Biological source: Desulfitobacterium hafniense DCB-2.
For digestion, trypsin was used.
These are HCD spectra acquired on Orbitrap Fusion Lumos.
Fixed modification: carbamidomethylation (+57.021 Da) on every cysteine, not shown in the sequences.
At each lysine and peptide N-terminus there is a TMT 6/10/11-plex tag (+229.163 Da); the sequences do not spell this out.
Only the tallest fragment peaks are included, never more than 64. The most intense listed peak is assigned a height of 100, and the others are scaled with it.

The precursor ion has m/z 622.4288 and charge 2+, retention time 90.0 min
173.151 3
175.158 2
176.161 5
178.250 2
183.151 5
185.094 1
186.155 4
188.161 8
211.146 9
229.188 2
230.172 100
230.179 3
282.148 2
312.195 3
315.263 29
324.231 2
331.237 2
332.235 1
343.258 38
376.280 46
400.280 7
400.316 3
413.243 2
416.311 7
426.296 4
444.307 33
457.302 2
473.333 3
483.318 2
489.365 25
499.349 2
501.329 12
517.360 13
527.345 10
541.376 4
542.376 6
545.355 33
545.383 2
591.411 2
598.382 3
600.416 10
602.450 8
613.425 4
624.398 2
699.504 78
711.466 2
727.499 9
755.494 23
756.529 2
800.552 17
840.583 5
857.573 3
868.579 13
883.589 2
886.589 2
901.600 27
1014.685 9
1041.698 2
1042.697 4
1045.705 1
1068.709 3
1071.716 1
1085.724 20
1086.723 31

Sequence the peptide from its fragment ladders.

The precursor's neutral mass is 1242.843 Da, given m/z 622.4288 and charge 2+.

Take water plus a proton (19.018) as the start and read the y series from the C-terminus:
y1 376.280: +357.262 = K(+229.16)
y2 489.365: +113.085 = L/I
y3 602.450: +113.085 = L/I
y4 699.504: +97.054 = P
y5 800.552: +101.048 = T
y6 901.600: +101.048 = T
Step from the final y ion to the whole peptide (MH+): 342.25 = L/I with the terminal +229.16

b series, read from the N-terminus, starting from a proton (1.007):
b1 343.258: +342.251 = L/I with the terminal +229.16
b2 444.307: +101.049 = T
b3 545.355: +101.048 = T
b5 755.494: +210.139 = a gap (could be L/I + P, in either order)
b6 868.579: +113.085 = L/I
MH+ minus water minus the last b ion: 357.26 = K(+229.16)

The matching sequence is LTTPLIK, which has a calculated mass of 1242.832 Da. The mass differences alone cannot distinguish L from I.

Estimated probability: 99%
Matched peaks: 376.280 -> y1, 489.365 -> y2, 602.450 -> y3, 699.504 -> y4, 800.552 -> y5, 901.600 -> y6, 343.258 -> b1, 444.307 -> b2, 545.355 -> b3, 755.494 -> b5, 868.579 -> b6, 883.589 -> y6-H2O, 426.296 -> b2-H2O, 527.345 -> b3-H2O, 624.398 -> b4-H2O, 315.263 -> a1, 416.311 -> a2, 517.360 -> a3, 727.499 -> a5, 840.583 -> a6, 613.425 -> p-H2O²⁺, 183.151 -> int. PL-CO, 211.146 -> int. PL, 312.195 -> int. TPL, 324.231 -> int. PLI, 413.243 -> int. TTPL, 230.172 -> whole tag